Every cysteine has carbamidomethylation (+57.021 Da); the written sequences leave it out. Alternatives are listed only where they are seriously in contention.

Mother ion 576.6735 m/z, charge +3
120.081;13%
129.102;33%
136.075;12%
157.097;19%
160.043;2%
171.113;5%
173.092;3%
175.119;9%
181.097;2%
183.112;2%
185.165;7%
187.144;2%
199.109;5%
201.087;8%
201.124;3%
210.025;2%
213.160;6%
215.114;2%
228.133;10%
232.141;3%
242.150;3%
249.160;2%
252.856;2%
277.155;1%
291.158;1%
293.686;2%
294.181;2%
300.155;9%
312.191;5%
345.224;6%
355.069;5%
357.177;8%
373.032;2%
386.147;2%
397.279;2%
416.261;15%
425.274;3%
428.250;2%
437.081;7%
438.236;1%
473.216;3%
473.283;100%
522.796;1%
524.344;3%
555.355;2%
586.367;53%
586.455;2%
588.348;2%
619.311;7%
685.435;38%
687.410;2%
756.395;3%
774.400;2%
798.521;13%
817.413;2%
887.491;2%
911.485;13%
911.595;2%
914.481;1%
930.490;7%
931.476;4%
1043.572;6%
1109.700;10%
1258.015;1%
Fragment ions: 473.283 [y5]; 586.367 [y6]; 685.435 [y7]; 129.102 [a2]; 157.097 [b2]; 416.261 [y4]; 798.521 [y8]; 136.075 [immonium Y]; 1109.700 [y11]; 228.133 [b3]; 300.155 [internal-VAE]; 175.119 [y1]; 201.087 [internal-AE]; 357.177 [b4]; 930.490 [b9]; 185.165 [internal-IV-CO]; 619.311 [b6]; 213.160 [internal-IV]; 1043.572 [b10]; 345.224 [y3]; 171.113 [internal-VA]; 199.109 [internal-PT]; 312.191 [internal-PTI]; 425.274 [internal-PTII]; 232.141 [y2]; 524.344 [internal-PTIIV]; 173.092 [internal-AE-CO]; 242.150 [internal-LGA]; 293.686 [y6^2]; 817.413 [b8]; 294.181 [internal-PTI-H2O]; 215.114 [y2-NH3]; 181.097 [internal-PT-H2O]; 911.595 [y9]; 555.355 [y11^2]; 438.236 [b5-H2O]
Proposed peptide: GVAEVYPTIIVLGALGR
Estimated confidence: 99%
Modified residues: none | Calculated mass: 1726.9982 Da | Share of listed intensity explained: 83% | Backbone bonds with an ion: 13 of 16 | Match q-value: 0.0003 | Precursor neutral mass: 1726.999 Da | Residues the ladder does not order: G1-V2, V5-Y6, P7-T8

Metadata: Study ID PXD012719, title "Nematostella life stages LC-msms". Sample species: Nematostella vectensis. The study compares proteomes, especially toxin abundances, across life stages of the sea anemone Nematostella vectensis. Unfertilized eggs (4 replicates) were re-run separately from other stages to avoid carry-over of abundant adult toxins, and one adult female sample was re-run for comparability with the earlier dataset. The proteins were cleaved with trypsin. Measured on Q Exactive. Where isotope peaks gave a fragment's charge, it was converted to its singly charged m/z.